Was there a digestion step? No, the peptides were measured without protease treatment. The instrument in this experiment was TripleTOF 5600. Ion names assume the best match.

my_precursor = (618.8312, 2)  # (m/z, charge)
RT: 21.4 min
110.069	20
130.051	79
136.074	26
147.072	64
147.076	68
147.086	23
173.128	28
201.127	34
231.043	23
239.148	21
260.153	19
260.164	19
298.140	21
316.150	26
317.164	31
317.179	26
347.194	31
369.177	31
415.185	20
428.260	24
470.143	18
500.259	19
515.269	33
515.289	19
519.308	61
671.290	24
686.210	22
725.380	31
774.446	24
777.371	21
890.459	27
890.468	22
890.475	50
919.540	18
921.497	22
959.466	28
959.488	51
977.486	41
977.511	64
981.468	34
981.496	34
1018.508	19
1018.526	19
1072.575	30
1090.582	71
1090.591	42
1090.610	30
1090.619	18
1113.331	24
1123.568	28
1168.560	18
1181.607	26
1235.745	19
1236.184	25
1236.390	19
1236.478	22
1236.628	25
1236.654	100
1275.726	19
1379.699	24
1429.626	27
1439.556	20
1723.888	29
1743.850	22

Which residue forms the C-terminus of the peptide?
Q = glutamine.

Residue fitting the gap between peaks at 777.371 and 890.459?
gap=113.088; residue=leucine or isoleucine (L/I); residue mass=113.084

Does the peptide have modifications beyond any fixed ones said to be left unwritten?
None to report.

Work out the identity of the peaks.
147.076 (y1 +Q) | 260.164 (y2 +L) | 347.194 (y3 +S) | 774.446 (y7) | 921.497 (y8 +F) | 1123.568 (y10 +SD) | 201.127 (b2 +LS) | 316.150 (b3 +D) | 777.371 (b7) | 890.459 (b8 +L) | 977.486 (b9 +S) | 1090.582 (b10 +L) | 130.051 (y1-NH3) | 1018.526 (y9-H2O) | 298.140 (b3-H2O) | 959.488 (b9-H2O) | 1072.575 (b10-H2O) | 173.128 (a2) | 1236.654 (p)

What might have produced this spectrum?
LSDFKDALSLQ
How sure: almost certain, 99%

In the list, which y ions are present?
y1, y2, y3, y7, y8 and y10.

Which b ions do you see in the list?
b2, b3, b7, b8, b9 and b10.